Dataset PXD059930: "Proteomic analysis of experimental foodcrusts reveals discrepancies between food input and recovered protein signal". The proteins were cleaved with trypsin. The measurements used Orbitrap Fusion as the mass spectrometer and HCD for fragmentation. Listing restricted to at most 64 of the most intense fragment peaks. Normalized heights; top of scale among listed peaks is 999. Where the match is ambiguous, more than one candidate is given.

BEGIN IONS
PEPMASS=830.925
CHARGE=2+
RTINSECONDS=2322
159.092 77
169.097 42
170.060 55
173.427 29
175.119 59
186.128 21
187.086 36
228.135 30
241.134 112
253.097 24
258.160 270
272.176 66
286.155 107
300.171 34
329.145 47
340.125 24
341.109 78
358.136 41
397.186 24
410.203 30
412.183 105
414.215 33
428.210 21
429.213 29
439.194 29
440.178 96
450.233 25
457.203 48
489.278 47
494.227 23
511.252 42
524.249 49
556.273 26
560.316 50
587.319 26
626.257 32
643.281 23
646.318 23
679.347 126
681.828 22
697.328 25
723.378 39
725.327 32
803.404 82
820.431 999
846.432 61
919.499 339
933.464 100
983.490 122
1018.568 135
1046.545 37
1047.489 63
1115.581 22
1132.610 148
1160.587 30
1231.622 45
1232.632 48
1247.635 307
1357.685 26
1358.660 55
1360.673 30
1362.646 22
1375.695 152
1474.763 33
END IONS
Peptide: WVQN[Deamidated]NVVPYASNIR, 98%
Modified residues: deamidation on N4; Formula: C75H113N21O22; Share of listed intensity explained: 68%; Protein: Glucan endo-1,3-beta-D-glucosidase (Glu2, Q9XFW8); Residues: 101-114; Order taken from the database: S11-I13
Ions assigned:
  159.09 immonium W
  175.12 y1
  228.14 internal VQ
  258.16 a2
  286.16 b2
  329.15 internal N[Deamidated]NV
  358.14 internal QN[Deamidated]N
  397.19 b3-NH3
  414.22 b3
  457.20 internal VQN[Deamidated]N
  489.28 y4
  560.32 y5
  626.26 b5-NH3
  643.28 b5
  646.32 internal PYASNI
  679.35 y12-H2O++
  723.38 y6
  725.33 b6-NH3
  803.40 y7-NH3
  820.43 y7
  919.50 y8
  1018.57 y9
  1115.58 y10-NH3
  1132.61 y10
  1247.64 y11
  1357.69 y12-H2O
  1358.66 y12-NH3
  1375.70 y12
  1474.76 y13